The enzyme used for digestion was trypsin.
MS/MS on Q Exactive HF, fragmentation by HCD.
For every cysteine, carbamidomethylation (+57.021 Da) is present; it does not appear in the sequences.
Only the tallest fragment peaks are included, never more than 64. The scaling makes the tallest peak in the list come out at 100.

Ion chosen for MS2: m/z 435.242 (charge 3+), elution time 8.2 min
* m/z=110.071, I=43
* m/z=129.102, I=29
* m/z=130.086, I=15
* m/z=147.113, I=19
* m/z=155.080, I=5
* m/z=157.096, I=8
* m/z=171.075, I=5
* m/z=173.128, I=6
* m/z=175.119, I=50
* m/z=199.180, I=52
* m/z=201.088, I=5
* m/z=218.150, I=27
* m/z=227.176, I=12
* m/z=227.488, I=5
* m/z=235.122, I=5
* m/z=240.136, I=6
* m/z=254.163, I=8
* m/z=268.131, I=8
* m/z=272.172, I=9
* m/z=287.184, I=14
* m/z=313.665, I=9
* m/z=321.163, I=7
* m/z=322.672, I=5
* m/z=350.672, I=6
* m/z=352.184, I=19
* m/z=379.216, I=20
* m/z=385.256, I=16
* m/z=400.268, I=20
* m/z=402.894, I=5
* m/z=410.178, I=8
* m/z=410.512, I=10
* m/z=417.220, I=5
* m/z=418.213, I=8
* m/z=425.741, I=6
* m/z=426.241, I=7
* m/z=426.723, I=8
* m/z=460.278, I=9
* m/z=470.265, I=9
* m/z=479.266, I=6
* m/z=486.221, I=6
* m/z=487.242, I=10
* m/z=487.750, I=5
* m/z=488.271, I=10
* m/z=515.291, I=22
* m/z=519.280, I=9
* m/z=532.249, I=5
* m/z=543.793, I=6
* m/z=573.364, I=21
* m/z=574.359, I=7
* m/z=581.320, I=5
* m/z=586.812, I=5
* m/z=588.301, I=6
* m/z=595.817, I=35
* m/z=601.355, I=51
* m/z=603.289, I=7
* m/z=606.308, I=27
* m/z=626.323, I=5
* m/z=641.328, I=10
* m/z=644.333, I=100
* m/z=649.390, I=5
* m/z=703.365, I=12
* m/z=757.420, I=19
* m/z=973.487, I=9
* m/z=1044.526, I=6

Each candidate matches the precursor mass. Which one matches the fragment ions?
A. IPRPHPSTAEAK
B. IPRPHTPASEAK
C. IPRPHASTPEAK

Choice A (IPRPHPSTAEAK).

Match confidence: 99%
Peak assignments: 110.071 H immonium, 129.102 y1-H2O, 130.086 y1-NH3, 147.113 y1, 175.119 b3-H2O++, 218.150 y2, 352.184 y7++, 470.265 b9-H2O++, 479.266 b9++, 486.221 internal PSTAE, 488.271 internal PRPH, 519.280 y5, 543.793 b10++, 573.364 a5, 586.812 y11-H2O++, 588.301 y6-H2O, 595.817 y11++, 601.355 b5, 606.308 y6, 703.365 y7